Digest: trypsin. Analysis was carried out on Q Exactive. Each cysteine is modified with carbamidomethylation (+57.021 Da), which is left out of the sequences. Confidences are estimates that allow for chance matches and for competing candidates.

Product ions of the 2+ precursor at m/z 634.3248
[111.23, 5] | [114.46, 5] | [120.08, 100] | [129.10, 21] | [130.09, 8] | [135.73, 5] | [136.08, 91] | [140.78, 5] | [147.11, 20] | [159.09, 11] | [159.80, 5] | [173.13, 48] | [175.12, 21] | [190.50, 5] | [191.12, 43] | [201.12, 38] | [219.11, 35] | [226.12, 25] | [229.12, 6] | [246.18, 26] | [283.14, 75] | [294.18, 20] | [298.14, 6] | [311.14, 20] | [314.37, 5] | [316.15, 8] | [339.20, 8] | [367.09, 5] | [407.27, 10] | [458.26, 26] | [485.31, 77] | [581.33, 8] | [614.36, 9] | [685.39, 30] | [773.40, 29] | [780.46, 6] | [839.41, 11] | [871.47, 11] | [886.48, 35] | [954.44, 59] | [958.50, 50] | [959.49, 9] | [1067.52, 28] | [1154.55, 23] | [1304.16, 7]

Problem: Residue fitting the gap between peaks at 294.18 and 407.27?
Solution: Difference 113.09, in line with leucine or isoleucine (L/I) (residue mass 113.08).

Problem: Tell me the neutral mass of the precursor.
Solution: 1266.635 Da [(m/z − 1.00728) × 2].

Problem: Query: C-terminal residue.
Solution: Residue: lysine (K).

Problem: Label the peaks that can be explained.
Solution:
y(1)	147.11
y(2)	294.18
y(3)	407.27
y(5)	581.33
y(7)	839.41
y(8)	954.44
y(9)	1067.52
y(10)	1154.55
b(2)	201.12
y(1)-H2O	129.10
y(1)-NH3	130.09
a(2)	173.13
int(SLD-H2O)	298.14
int(SLD)	316.15
imm(F)	120.08

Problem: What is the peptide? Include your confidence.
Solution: LSLDEESSLFK, 0.99

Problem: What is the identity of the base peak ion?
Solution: The ion observed at m/z 120.08 is imm(F). It represents the immonium ion of phenylalanine.

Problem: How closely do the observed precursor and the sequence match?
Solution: We calculate m/z 634.3245, so the error is +0.6 ppm.

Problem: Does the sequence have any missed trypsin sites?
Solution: Missed sites: 0.

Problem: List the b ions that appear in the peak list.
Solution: b2.